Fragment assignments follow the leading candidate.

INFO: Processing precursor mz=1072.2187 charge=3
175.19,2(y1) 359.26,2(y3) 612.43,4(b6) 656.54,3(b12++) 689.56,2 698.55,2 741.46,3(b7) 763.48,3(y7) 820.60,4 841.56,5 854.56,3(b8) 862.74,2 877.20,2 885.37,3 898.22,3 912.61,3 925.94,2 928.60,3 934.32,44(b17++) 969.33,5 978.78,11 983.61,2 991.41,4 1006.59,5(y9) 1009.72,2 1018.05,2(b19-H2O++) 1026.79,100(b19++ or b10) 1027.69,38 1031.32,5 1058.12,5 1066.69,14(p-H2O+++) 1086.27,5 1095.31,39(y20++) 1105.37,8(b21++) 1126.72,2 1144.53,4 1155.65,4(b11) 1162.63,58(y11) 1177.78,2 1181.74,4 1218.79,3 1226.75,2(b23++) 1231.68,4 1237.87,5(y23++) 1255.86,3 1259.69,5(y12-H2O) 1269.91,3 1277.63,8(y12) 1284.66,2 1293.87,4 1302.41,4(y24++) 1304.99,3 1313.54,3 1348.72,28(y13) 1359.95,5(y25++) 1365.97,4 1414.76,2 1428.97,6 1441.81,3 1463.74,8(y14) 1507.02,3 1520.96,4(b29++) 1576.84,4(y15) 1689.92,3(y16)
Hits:
1. VAAVRDEIGDERTLLLDAN(deam)GVWGSSTEALR - 99%
Calculated mass: 3213.6266 Da
Matched intensity: 69%
Measured neutral mass: 3213.634 Da

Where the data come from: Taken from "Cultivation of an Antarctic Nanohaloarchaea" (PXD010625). Conditions of this sample: run type: fraction series; organism: Candidatus Nanohaloarchaeum antarcticus with Halorubrum lacusprofundi (enrichment co-culture); material: cells (whole cell protein extract); extract: SDS-PAGE gel slice, in-gel trypsin digest; fraction: gel slice below 52 kDa. Digestion of the proteins employed trypsin. The spectra were recorded on Orbitrap Fusion Lumos. Fragment m/z values are accurate only to about 0.5.